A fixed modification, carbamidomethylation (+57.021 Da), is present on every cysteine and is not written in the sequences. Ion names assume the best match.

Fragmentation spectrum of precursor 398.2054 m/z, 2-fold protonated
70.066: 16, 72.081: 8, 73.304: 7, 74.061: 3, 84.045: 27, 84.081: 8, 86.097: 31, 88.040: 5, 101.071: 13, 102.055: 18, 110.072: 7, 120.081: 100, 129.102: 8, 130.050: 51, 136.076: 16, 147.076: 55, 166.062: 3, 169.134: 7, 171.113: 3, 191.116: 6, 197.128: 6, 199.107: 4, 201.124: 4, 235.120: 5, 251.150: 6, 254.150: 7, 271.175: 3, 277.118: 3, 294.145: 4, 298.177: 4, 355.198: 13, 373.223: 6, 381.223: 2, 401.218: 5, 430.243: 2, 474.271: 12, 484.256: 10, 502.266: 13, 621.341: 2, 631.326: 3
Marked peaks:
ion	m/z
P immonium	70.066
V immonium	72.081
a1	74.061
Q-NH3 immonium	84.045
Q immonium	101.071
F immonium	120.081
y1-NH3	130.050
y1	147.076
int PV-CO	169.134
a2	171.113
int PV	197.128
b2	199.107
int PVG	254.150
y2-NH3	277.118
y2	294.145
b3	298.177
b4	355.198
int PVGF	401.218
a5	474.271
b5-H2O	484.256
b5	502.266
b6-H2O	631.326
Shortlist:
- TPVGFFQ (98%)
Formula: C39H54N8O10
Calculated mass: 794.3963 Da
Mass error: -0.1 ppm
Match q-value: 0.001
Protein match: Vitellogenin (NEMVEDRAFT_v1g205229, A7S177)
Protein positions: 1286-1292
Measured neutral mass: 794.396 Da
Specificity: one end was not made by the enzyme

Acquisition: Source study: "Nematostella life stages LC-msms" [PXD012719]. In terms of species, the sample is from Nematostella vectensis. The enzyme used for digestion was trypsin. Instrument | Q Exactive. The software merged each recognised isotope cluster into one peak at charge 1.